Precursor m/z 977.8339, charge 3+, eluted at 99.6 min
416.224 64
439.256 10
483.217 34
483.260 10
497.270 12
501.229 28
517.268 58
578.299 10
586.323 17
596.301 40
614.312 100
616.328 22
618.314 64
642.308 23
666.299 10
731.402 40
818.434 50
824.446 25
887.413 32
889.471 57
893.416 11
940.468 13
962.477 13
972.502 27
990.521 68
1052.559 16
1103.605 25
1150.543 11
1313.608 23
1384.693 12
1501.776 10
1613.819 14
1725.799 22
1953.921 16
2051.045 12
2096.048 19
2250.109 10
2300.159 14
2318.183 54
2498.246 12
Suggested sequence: VGSAADIPLDIGEFDLSQLTASLTTPSGR - confident
Bonds covered: 13 of 28 | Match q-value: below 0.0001 | Protein: Filamin A (flna, A0A8C9Z0G5) | Precursor neutral mass: 2930.480 Da | Order taken from the database: V1-D6, P8-L9, D10-I11, G12-S17, P26-R29
Labelled peaks: 614.31 [b7]; 990.52 [y10]; 416.22 [y4]; 618.31 [y6]; 517.27 [y5]; 889.47 [y9]; 2318.18 [y22]; 818.43 [y8]; 731.40 [y7]; 596.30 [b7-H2O]; 483.22 [b6-H2O]; 501.23 [b6]; 972.50 [y10-H2O]; 824.45 [b9]; 1103.61 [y11]; 616.33 [y12²⁺]; 2096.05 [b21-H2O]; 1052.56 [b11]; 2300.16 [y22-H2O]; 940.47 [y18²⁺]; 2498.25 [b25-H2O]; 439.26 [int. DIPL]

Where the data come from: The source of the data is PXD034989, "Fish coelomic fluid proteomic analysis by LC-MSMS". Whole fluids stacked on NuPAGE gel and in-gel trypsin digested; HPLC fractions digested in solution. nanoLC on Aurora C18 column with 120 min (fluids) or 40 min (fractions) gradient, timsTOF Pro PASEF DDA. The protein sample was treated with trypsin for digestion. Data acquired on timsTOF Pro.